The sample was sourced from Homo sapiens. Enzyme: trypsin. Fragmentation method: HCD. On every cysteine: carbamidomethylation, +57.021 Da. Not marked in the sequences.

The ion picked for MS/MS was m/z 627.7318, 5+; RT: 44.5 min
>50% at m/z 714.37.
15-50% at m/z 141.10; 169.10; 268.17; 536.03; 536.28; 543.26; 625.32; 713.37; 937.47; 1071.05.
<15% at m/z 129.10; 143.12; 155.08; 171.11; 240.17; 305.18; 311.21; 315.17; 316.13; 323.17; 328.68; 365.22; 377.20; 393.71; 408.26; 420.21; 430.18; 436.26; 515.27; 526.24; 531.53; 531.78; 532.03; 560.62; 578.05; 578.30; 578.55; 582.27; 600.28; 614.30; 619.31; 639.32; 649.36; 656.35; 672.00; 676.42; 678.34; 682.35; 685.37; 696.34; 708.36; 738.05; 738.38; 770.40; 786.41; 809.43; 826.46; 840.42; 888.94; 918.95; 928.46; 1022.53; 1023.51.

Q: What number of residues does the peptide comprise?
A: Its length is 30 residues.

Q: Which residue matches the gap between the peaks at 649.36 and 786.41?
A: A difference of 137.05 is observed; it matches histidine (H), residue mass 137.06.

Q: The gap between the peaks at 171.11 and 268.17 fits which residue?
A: A gap of 97.06 fits proline (P), residue mass 97.05.

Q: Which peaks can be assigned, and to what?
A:
  305.18 y3 +ASK
  420.21 y4 +D
  649.36 y6 +TK
  786.41 y7 +H
  393.71 y7++
  840.42 y15++
  560.62 y15+++
  888.94 y16++ +P
  937.47 y17++ +P
  625.32 y17+++
  1022.53 y19++ +GL
  1071.05 y20++ +P
  714.37 y20+++
  738.05 y21+++ +A
  770.40 y22+++ +P
  171.11 b2 +VA
  268.17 b3 +P
  600.28 b6 +MSN
  713.37 b7 +L
  826.46 b8 +L
  129.10 y1-H2O
  928.46 y17-H2O++
  582.27 b6-H2O
  696.34 b7-NH3
  809.43 b8-NH3
  143.12 a2
  240.17 a3
  685.37 a7
  141.10 internal AP-CO
  155.08 internal PG
  169.10 internal AP
  315.17 internal SNL
  316.13 internal PMS
  323.17 internal PAPG
  365.22 internal PGLP
  430.18 internal PMSN
  436.26 internal PAPGL
  543.26 internal PMSNL
  656.35 internal PMSNLL
  738.38 y21+++ isotope

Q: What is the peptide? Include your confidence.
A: VAPMSNLLPAPGLPPHGQQAKEDHTKDASK (99%)

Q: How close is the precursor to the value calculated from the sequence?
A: Theory gives m/z 627.7268; the error is then +7.9 ppm.

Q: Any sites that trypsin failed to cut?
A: 2 missed: after K21 and K26.